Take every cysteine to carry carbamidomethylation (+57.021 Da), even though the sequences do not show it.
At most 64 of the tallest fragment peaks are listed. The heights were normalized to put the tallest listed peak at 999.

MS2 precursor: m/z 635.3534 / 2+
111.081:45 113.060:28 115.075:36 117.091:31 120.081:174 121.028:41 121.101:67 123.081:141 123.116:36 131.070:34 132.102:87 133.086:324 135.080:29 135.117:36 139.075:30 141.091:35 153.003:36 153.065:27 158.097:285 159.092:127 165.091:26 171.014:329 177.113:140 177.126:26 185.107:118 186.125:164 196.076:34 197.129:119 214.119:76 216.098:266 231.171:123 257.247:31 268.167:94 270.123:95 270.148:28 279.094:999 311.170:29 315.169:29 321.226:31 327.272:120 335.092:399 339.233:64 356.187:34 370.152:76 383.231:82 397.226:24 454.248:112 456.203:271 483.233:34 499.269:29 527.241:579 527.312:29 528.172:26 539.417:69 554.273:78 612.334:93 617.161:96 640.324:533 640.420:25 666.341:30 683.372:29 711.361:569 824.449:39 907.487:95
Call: [+26.0157]-WGWALALTNVI
Certainty: 0.90
Monoisotopic mass: 1268.6917 Da; Error: +0.4 ppm; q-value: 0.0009; Organism: Homo sapiens; Measured neutral mass: 1268.692 Da
Fragment assignments: 132.102 is y1 | 159.092 is imm(W) | 185.107 is a1 | 231.171 is y2 | 270.123 is b2 | 456.203 is b3 | 527.241 is b4 | 640.324 is b5 | 683.372 is a6 | 711.361 is b6 | 824.449 is b7 | 907.487 is b8-H2O

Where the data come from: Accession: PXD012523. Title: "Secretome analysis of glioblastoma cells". The analysed material came from Homo sapiens. Sample conditions: strain: LN308 glioblastoma cell line; material: conditioned medium (secretome); medium: serum-free DMEM; extract: ethanol-precipitated proteins, tryptic digest. The digestion used trypsin. Instrument = Q Exactive; fragmentation = HCD.